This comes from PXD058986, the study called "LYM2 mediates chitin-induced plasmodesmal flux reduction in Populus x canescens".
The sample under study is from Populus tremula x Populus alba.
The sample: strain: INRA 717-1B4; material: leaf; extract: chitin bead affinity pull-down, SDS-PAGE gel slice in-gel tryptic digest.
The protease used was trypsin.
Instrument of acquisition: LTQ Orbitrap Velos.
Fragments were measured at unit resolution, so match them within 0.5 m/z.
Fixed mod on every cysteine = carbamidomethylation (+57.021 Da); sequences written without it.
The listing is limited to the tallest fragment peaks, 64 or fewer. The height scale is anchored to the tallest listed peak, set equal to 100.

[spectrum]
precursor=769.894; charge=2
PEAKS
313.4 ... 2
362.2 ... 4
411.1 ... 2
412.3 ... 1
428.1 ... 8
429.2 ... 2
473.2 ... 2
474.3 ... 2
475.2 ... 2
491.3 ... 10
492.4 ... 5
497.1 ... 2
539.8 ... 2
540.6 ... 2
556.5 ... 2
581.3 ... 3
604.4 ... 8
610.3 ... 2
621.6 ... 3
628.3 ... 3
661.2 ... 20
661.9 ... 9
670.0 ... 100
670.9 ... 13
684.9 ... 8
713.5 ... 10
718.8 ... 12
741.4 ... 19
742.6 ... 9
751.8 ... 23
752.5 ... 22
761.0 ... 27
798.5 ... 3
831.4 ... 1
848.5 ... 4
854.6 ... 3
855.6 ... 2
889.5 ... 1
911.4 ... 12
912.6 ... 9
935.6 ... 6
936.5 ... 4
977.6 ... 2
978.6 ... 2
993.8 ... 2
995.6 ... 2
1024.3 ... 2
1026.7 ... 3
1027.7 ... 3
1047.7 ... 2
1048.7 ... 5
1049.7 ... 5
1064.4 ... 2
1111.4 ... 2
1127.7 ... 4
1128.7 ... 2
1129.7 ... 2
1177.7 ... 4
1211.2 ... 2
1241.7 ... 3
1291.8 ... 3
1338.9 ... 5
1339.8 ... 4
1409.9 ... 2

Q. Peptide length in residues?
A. The peptide is 14 residues long.

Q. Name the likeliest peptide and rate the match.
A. LSPNTDGIHIENTK (confidence 0.99)

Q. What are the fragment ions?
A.
362.2,y3
428.1,y7^2
474.3,y4-17
491.3,y4
604.4,y5
621.6,y11^2
628.3,b6
661.2,y12-18^2
670.0,y12^2
713.5,y13^2
741.4,y6
742.6,y6 iso1
761.0,precursor-18^2
798.5,b8
854.6,y7
911.4,y8
935.6,b9
936.5,b9 iso1
1026.7,y9
1048.7,b10
1127.7,y10
1128.7,y10 iso1
1177.7,b11
1241.7,y11
1291.8,b12
1338.9,y12
1339.8,y12 iso1